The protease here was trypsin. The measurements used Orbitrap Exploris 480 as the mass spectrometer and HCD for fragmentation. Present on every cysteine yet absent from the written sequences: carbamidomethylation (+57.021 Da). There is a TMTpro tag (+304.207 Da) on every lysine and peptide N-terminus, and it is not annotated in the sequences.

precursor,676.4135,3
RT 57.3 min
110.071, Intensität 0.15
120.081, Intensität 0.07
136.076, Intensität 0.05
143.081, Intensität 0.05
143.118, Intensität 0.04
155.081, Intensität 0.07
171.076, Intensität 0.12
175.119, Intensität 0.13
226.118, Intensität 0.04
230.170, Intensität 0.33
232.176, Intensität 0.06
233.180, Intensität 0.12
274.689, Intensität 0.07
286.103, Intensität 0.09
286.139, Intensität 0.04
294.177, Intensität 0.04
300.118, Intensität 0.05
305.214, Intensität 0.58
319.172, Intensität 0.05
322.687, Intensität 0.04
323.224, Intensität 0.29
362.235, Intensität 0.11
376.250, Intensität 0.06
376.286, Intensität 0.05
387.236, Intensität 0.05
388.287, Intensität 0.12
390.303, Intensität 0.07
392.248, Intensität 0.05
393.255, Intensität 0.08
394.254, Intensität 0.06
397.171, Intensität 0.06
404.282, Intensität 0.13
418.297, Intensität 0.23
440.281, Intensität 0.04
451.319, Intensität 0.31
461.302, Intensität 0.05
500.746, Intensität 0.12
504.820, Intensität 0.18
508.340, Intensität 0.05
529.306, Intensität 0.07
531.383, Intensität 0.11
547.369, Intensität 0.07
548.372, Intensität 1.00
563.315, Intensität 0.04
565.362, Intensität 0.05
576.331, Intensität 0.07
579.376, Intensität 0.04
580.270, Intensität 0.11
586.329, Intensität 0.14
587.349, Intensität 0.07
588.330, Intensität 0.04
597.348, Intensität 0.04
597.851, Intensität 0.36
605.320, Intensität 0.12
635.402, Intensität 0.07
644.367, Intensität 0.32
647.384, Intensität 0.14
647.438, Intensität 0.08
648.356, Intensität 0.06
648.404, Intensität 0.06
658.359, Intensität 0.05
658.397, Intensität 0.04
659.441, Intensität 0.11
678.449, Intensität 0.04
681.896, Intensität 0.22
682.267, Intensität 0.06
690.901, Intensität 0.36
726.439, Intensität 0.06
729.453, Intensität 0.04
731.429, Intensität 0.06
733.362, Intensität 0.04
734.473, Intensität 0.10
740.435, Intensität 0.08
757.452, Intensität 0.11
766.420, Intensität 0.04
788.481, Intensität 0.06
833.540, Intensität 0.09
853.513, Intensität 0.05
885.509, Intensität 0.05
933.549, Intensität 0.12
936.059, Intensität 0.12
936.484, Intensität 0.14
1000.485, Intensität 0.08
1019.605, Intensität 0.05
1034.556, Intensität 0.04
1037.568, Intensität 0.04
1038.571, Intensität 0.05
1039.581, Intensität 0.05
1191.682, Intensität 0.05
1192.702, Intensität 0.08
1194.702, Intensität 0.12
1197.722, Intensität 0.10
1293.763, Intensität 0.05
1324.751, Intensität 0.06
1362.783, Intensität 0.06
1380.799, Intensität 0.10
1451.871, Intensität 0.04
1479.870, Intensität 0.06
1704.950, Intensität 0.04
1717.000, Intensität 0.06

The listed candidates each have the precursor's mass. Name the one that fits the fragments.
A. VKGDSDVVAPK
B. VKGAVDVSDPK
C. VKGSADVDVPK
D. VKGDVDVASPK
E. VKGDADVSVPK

Option E: VKGDADVSVPK.

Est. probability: 98%
Identified fragments: [(274.689, "y2^2+"), (286.139, "internal-ADV"), (305.214, "tag ion"), (376.286, "a1"), (404.282, "b1"), (451.319, "y1"), (504.820, "b4^2+"), (548.372, "y2"), (597.851, "b6^2+"), (647.384, "b7^2+"), (647.438, "y3"), (681.896, "b8-H2O^2+"), (690.901, "b8^2+"), (731.429, "b9-H2O^2+"), (734.473, "y4"), (740.435, "b9^2+"), (833.540, "y5"), (1019.605, "y7"), (1194.702, "b6"), (1293.763, "b7"), (1362.783, "b8-H2O"), (1380.799, "b8"), (1451.871, "a9"), (1479.870, "b9")]